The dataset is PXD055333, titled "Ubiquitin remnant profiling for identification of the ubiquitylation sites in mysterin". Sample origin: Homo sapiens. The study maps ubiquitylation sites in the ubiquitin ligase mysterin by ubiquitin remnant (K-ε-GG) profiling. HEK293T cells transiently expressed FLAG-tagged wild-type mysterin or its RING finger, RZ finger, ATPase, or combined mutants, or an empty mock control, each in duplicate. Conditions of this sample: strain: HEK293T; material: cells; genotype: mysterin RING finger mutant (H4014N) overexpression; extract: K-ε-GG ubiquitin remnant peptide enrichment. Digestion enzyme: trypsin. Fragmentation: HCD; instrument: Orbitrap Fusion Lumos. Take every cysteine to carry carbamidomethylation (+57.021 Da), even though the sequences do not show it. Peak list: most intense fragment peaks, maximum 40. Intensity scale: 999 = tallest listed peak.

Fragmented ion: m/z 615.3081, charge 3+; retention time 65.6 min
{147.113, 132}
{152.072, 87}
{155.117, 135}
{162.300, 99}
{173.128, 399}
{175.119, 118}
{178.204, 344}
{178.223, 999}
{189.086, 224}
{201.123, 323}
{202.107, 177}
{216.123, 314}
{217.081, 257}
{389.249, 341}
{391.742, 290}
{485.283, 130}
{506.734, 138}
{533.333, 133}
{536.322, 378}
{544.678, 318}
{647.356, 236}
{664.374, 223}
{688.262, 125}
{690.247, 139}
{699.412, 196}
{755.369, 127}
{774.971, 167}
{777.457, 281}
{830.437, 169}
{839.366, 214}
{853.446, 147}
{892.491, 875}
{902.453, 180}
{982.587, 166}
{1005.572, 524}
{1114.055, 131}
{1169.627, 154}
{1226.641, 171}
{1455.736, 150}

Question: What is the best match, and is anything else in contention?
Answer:
#1 LSSTDDGYIDLQFK(gg)K: confident

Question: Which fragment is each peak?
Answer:
  147.113 y1
  389.249 y2
  536.322 y3
  664.374 y4
  777.457 y5
  892.491 y6
  1005.572 y7
  1455.736 y11
  201.123 b2
  647.356 y4-17
  173.128 a2